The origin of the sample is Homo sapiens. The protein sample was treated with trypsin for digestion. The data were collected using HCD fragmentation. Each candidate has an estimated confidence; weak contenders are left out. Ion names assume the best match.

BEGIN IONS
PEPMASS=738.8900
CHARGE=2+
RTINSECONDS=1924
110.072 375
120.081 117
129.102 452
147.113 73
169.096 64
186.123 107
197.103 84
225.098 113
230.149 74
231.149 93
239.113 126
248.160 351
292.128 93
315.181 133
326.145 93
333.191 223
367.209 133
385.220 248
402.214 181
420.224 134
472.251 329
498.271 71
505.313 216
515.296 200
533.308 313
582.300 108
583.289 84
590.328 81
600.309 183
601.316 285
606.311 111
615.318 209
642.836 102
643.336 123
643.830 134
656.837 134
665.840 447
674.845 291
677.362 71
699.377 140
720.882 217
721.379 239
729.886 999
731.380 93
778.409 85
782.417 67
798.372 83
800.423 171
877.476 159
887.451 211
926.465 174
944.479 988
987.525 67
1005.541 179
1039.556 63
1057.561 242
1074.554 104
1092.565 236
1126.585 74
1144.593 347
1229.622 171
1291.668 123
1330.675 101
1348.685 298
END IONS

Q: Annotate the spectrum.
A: y1 +K = 147.11, y2 +T = 248.16, y3 +H = 385.22, y4 +S = 472.25, y5 +Q = 600.31, y6 +V = 699.38, y7 +T = 800.42, y8 +S = 887.45, y9 +G = 944.48, y10 +L = 1057.56, y11 +S = 1144.59, y12 +F = 1291.67, y13 +G = 1348.69, y13(2+) = 674.85, b2 +KG = 186.12, b3 +F = 333.19, b4 +S = 420.22, b5 +L = 533.31, b6 +G = 590.33, b7 +S = 677.36, b8 +T = 778.41, b9 +V = 877.48, b10 +Q = 1005.54, b11 +S = 1092.57, b12 +H = 1229.62, b12(2+) = 615.32, b13 +T = 1330.68, b13(2+) = 665.84, y1-18 = 129.10, y2-18 = 230.15, y3-18 = 367.21, y5-18 = 582.30, y7-18 = 782.42, y9-18 = 926.47, y10-18 = 1039.56, y11-18 = 1126.59, b2-17 = 169.10, b3-18 = 315.18, b4-18 = 402.21, b5-18 = 515.30, b10-18 = 987.53, b11-18 = 1074.55, b12-18(2+) = 606.31, b13-18(2+) = 656.84, a5 = 505.31, prec-18(2+) = 729.89, internal SH-28 = 197.10, internal SH = 225.10, internal HT = 239.11, internal GFS = 292.13, internal SHT = 326.15, immonium H = 110.07, immonium F = 120.08

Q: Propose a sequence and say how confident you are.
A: KGFSLGSTVQSHTK (0.99)

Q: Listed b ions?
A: b2, b3, b4, b5, b6, b7, b8, b9, b10, b11, b12 and b13.

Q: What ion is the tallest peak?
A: m/z 729.886 is identified as prec-18(2+), representing the whole peptide after loss of water.